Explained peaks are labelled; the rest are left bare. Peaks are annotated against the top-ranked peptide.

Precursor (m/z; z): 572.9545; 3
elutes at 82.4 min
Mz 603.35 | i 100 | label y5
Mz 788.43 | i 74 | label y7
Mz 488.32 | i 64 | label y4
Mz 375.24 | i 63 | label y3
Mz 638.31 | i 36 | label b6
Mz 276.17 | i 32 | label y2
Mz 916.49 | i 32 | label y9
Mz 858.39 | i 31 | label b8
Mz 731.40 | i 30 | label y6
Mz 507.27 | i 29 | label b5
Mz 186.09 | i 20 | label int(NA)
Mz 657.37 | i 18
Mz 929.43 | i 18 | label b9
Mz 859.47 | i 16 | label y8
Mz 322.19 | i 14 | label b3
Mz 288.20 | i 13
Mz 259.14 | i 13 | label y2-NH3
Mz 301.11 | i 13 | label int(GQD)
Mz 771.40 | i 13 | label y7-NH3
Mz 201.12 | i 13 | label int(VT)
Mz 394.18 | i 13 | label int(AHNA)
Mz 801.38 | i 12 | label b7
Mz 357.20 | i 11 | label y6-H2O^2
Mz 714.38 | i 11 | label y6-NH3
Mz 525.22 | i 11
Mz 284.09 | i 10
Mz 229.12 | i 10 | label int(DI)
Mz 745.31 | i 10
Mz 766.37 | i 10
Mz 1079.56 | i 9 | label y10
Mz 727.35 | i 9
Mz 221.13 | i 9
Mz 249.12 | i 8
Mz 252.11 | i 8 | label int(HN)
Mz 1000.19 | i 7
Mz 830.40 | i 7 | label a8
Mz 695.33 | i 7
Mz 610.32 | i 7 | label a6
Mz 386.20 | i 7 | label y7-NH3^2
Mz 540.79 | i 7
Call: IAHNAMYGAGQDIVTR (99%)
Theoretical neutral mass: 1715.8413 Da
Error: +0.2 ppm
Matched intensity: 85%
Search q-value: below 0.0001
Protein match: Phosphoglucomutase/phosphomannomutase family protein (CT0279, Q8KFP3)
Location: 178-193
Species: Chlorobaculum tepidum
Measured neutral mass: 1715.842 Da
Order not fixed by the main ion series: I1-H3, N4-A5, T15-R16

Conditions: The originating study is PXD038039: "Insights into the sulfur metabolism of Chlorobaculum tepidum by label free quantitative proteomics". The analysed material came from Chlorobaculum tepidum TLS. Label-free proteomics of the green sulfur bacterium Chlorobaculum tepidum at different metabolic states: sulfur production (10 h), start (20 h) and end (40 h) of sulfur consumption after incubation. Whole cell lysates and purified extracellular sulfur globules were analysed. Sample details: material: whole cell lysate; time: 20 hours post incubation. The protease used was trypsin. Fragmentation was done with HCD.